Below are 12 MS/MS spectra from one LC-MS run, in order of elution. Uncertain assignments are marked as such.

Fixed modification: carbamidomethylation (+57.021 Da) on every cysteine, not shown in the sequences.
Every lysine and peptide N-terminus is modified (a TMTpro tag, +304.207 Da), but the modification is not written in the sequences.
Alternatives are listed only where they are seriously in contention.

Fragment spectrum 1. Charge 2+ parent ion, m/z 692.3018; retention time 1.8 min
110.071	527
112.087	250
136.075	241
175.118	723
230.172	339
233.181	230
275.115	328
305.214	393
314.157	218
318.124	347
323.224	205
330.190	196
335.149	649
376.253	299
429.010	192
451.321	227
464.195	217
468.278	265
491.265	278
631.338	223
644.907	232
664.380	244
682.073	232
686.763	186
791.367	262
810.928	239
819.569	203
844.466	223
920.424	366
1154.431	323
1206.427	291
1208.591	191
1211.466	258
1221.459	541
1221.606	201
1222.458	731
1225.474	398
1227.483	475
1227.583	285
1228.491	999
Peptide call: YYCEECR
How sure: 99%
Close rivals: -
Modified residues: only the fixed ones | Elemental formula: C52[13C]7H87N13[15N]2O19S2 | Explained intensity: 30% | Organism: Homo sapiens | Stretches of unproven order: none
Peak identities:
112.09 → immonium R-NH3
136.08 → immonium Y
175.12 → y1
305.21 → cleaved tag
318.12 → y2-NH3
335.15 → y2
464.20 → y3
468.28 → b1
631.34 → b2
791.37 → b3
920.42 → b4

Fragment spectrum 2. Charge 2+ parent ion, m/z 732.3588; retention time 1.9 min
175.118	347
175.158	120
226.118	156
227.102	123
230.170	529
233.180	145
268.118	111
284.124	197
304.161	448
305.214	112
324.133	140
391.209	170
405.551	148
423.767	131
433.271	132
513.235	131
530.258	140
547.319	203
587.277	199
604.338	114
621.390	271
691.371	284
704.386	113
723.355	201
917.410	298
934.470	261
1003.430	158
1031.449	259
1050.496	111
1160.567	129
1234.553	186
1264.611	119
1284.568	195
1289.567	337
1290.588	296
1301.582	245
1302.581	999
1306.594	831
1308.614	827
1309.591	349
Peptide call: QNGSWGPEER
How sure: 99%
Close rivals: -
Modified residues: only the fixed ones | Elemental formula: C56[13C]7H95N17[15N]2O21 | Explained intensity: 34% | Organism: Homo sapiens | Stretches of unproven order: P7-E8
Peak identities:
175.12 → y1
284.12 → internal-GPE
304.16 → y2
305.21 → cleaved tag
433.27 → b1
513.24 → y4-NH3
530.26 → y4
547.32 → b2
587.28 → y5
604.34 → b3
691.37 → b4
723.36 → parent-H2O^2+
917.41 → y8
934.47 → b6
1031.45 → y9
1160.57 → b8

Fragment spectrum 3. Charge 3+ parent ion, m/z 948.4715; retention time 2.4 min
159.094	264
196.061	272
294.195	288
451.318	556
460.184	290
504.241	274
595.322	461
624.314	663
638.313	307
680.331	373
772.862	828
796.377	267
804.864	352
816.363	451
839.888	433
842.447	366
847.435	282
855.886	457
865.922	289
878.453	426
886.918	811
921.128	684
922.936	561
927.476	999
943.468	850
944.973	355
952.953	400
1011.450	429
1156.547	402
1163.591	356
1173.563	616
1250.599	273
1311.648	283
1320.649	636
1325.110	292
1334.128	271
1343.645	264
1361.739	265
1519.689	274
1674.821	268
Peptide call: QAQQDRDEM[+15.9949]ADEVANGNLSK
How sure: 60%
Close rivals: another sequence or form (prob. 40%)
Peak identities:
451.32 → y1
638.31 → b8^2+
804.86 → b11^2+
1011.45 → b15^2+

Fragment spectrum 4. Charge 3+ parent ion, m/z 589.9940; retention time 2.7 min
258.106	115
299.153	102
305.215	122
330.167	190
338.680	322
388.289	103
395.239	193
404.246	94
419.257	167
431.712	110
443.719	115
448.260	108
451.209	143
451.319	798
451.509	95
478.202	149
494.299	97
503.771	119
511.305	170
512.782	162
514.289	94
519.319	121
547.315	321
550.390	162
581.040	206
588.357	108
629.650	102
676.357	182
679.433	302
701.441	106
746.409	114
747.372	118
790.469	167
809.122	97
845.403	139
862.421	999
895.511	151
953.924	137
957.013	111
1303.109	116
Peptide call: NQEADVQEVK
How sure: 99%
Close rivals: -
Modified residues: only the fixed ones | Elemental formula: C63[13C]14H128N16[15N]4O26 | Explained intensity: 53% | Organism: Homo sapiens | Stretches of unproven order: A4-D5
Peak identities:
258.11 → internal-QE
305.22 → cleaved tag
395.24 → y4-H2O^2+
404.25 → y4^2+
419.26 → b1
451.32 → y1
519.32 → a2
547.32 → b2
550.39 → y2
676.36 → b3
679.43 → y3
790.47 → y4-NH3
845.40 → b5-NH3
862.42 → b5

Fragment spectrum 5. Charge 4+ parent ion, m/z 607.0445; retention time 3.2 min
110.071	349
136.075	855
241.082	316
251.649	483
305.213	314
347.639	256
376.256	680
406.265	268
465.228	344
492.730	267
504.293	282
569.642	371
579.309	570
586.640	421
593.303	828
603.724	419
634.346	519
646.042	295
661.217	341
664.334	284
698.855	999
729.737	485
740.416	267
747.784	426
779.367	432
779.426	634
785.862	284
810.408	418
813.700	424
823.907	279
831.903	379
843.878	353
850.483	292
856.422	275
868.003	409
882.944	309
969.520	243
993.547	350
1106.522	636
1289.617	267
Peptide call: ACGADSYEMEEDGVRK
How sure: 90%
Close rivals: -
Modified residues: only the fixed ones | Elemental formula: C88[13C]14H163N23[15N]4O36S2 | Explained intensity: 33% | Organism: Homo sapiens | Stretches of unproven order: C2-G3, S6-Y7, M9-E10, E11-K16
Peak identities:
136.08 → immonium Y
305.21 → cleaved tag
376.26 → b1
504.29 → y6^2+
593.30 → b3
634.35 → y8^2+
664.33 → b4
698.86 → y9^2+
779.37 → b5
823.91 → y11^2+

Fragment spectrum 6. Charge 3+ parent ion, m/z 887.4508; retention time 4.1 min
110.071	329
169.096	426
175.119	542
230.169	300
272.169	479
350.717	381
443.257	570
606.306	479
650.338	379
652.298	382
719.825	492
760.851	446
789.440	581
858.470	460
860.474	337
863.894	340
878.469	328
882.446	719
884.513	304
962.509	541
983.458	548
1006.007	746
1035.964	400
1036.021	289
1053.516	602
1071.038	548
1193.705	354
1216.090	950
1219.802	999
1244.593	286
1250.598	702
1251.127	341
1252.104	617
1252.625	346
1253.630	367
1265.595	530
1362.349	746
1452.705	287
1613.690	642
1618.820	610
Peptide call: SEEMEEENRIPQPPPIAHPR
How sure: 90%
Close rivals: -
Modified residues: only the fixed ones | Elemental formula: C108[13C]7H183N31[15N]2O37S | Explained intensity: 17% | Organism: Homo sapiens | Stretches of unproven order: S1-E3, M4-R9, I10-Q12, P13-H18
Peak identities:
110.07 → immonium H
175.12 → y1
272.17 → y2
650.34 → b3
719.83 → b9^2+
884.51 → y8
1006.01 → y17^2+

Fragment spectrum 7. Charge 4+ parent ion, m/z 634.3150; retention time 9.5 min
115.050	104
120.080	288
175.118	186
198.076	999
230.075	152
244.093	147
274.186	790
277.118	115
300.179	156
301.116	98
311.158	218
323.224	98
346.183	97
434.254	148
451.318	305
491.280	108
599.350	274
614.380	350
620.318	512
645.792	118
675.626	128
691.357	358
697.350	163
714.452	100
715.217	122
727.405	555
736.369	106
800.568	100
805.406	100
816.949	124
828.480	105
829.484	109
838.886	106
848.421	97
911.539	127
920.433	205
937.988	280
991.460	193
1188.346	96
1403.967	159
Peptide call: EGEAGGDAGQGGGFEALGAPLDVR
How sure: 99%
Close rivals: -
Modified residues: only the fixed ones | Elemental formula: C101[13C]7H169N29[15N]2O39 | Explained intensity: 54% | Organism: Homo sapiens | Stretches of unproven order: G9-E15, A16-L17, G18-A19, P20-D22
Peak identities:
115.05 → internal-GG
120.08 → immonium F
175.12 → y1
230.08 → internal-GGD
244.09 → internal-GDA
274.19 → y2
277.12 → internal-FE
300.18 → y5^2+
301.12 → internal-AGGD
434.25 → b1
491.28 → b2
599.35 → y5
620.32 → b3
691.36 → b4
727.41 → y7
805.41 → b6
911.54 → y9
920.43 → b7
991.46 → b8

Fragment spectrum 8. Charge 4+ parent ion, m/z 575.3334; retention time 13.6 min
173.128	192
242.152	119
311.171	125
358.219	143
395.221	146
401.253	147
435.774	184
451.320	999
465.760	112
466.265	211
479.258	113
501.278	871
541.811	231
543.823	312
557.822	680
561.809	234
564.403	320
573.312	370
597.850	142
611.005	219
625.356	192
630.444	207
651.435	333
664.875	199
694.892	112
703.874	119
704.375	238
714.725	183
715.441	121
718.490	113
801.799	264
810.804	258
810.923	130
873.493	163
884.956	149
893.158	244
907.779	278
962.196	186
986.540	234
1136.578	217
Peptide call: MHPFLAIYELQSLK
How sure: 99%
Close rivals: -
Modified residues: only the fixed ones | Elemental formula: C96[13C]14H174N20[15N]4O26S | Explained intensity: 39% | Organism: Homo sapiens | Stretches of unproven order: M1-H2, P3-L5, Y8-E9, L10-Q11
Peak identities:
451.32 → y1
465.76 → b5^2+
501.28 → b6^2+
557.82 → b7^2+
564.40 → y2
573.31 → b2
651.44 → y3
703.87 → b9^2+

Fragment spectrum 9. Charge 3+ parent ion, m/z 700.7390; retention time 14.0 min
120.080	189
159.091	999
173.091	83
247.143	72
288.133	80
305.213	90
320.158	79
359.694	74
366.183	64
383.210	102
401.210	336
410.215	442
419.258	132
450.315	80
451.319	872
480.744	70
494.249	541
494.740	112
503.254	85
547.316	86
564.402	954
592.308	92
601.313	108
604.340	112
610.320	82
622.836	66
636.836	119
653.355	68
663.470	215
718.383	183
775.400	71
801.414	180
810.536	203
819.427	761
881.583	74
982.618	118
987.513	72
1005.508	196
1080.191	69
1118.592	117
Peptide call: NQGNTWLTAFVLK
How sure: 99%
Close rivals: -
Modified residues: only the fixed ones | Elemental formula: C85[13C]14H156N20[15N]4O25 | Explained intensity: 69% | Stretches of unproven order: none
Peak identities:
120.08 → immonium F
159.09 → immonium W
173.09 → internal-TA
247.14 → internal-FV
288.13 → internal-TW
305.21 → cleaved tag
320.16 → internal-TAF
419.26 → b1
451.32 → y1
547.32 → b2
564.40 → y2
604.34 → b3
663.47 → y3
718.38 → b4
801.41 → b5-H2O
810.54 → y4
819.43 → b5
881.58 → y5
982.62 → y6
987.51 → b6-H2O
1005.51 → b6
1118.59 → b7

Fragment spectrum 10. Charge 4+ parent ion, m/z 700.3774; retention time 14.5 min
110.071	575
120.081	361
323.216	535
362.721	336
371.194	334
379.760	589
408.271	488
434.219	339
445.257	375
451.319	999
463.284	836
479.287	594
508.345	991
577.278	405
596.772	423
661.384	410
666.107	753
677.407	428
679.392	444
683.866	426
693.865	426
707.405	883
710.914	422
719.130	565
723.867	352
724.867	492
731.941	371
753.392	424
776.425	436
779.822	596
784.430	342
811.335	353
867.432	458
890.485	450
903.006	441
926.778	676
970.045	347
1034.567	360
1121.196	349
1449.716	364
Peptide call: SAMLCILTVPAAMTSHDLMK
How sure: 90%
Close rivals: -
Modified residues: only the fixed ones | Elemental formula: C109[13C]14H210N26[15N]4O34S4 | Explained intensity: 23% | Organism: Homo sapiens | Stretches of unproven order: S1-A2, M3-L4, I6-V9, P10-T14, S15-M19
Peak identities:
110.07 → immonium H
451.32 → y1
463.28 → b2
707.41 → b4
753.39 → y11^2+
867.43 → b5
1034.57 → y6

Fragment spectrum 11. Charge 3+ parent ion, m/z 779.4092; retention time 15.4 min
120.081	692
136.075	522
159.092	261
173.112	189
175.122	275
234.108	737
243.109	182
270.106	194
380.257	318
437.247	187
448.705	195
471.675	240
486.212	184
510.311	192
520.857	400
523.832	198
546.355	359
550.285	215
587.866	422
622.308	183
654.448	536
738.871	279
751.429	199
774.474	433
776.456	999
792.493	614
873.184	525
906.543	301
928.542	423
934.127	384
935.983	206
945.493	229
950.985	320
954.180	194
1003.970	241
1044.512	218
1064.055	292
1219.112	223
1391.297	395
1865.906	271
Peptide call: LFEWLIAPMPPDHFYR
How sure: 60%
Close rivals: PVLSARNSMMFGHLSPMR picked at isotope +1 (prob. 15%); another sequence or form (prob. 25%)
Another sequence also explains some of the peaks.
Peak identities under the best match:
120.08 → immonium F
136.08 → immonium Y
159.09 → immonium W
175.12 → y1
622.31 → y4

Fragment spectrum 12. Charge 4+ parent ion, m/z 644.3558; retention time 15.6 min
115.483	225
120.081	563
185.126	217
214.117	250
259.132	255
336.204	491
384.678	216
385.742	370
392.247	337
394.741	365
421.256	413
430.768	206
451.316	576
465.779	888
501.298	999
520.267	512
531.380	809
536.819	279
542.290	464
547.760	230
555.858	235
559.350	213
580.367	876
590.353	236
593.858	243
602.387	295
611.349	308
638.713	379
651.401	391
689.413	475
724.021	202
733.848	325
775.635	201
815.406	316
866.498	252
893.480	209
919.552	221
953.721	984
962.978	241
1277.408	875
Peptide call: SPISVAAAAIYMASQASAEK
How sure: 90%
Close rivals: -
Modified residues: only the fixed ones | Elemental formula: C101[13C]14H190N24[15N]4O35S | Explained intensity: 18% | Organism: Homo sapiens | Stretches of unproven order: P2-I3, V5-S17
Peak identities:
392.25 → b1
451.32 → y1
580.37 → y2
602.39 → b3
651.40 → y3
689.41 → b4

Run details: Organism: Homo sapiens. Digest: trypsin. Mass spectrometer Orbitrap Astral, fragmentation HCD.